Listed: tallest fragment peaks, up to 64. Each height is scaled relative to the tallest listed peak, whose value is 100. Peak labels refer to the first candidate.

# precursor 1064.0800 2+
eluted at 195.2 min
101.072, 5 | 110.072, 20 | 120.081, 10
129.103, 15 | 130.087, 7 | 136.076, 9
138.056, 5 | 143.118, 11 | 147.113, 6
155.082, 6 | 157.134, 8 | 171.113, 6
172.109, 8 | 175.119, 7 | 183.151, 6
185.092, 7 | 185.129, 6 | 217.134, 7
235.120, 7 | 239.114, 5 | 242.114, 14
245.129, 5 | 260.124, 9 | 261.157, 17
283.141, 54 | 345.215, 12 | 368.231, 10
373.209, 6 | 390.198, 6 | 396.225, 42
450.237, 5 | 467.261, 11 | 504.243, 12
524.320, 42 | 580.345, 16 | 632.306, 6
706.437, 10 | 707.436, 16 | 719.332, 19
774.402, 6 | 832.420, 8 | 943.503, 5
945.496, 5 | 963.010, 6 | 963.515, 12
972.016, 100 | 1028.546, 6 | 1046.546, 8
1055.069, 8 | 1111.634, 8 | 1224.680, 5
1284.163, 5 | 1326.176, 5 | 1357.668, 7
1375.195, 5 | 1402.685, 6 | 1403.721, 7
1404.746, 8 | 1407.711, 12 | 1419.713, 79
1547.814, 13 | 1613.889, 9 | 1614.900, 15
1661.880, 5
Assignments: immonium Q 101.07, immonium F 120.08, y1-H2O 129.10, y1-NH3 130.09, y1 147.11, internal PG 155.08, a2 157.13, b2 185.13, internal PF-CO 217.13, internal PF 245.13, y3 261.16, internal PGQ 283.14, y4 390.20, internal LPGQ 396.23, b5-NH3 450.24, b5 467.26, y5 504.24, internal PGQLK 524.32, b6 580.35, y6 632.31, y7 719.33, y14²⁺ 774.40, y8 832.42, y9 945.50, y18-H2O²⁺ 963.01, y18-NH3²⁺ 963.52, y18²⁺ 972.02, y19²⁺ 1028.55, y10 1046.55, p-H2O²⁺ 1055.07, y13-NH3 1402.69, y13 1419.71, y14 1547.81
Possible sequences:
* ALPGQLKPFETLLSQNQ(deam)GGK (confident)
Modifications: deamidation on Q17
Elemental formula: C95H155N25O30
Theoretical neutral mass: 2126.1372 Da
Backbone bonds with an ion: 14 of 19
From protein: Glutathione S-transferase P (GSTP1, P09211)
Organism: Homo sapiens
Measured neutral mass: 2126.145 Da

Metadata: The sample under study is from Homo sapiens. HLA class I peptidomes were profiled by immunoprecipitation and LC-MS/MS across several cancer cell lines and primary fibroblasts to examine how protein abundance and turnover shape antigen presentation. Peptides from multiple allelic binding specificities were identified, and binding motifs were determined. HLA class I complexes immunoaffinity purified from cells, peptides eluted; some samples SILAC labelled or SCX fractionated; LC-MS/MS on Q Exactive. Conditions of this sample: material: cells; extract: HLA class I bound peptides (immunoprecipitation); fraction: SCX fraction 3. Fragmentation | HCD.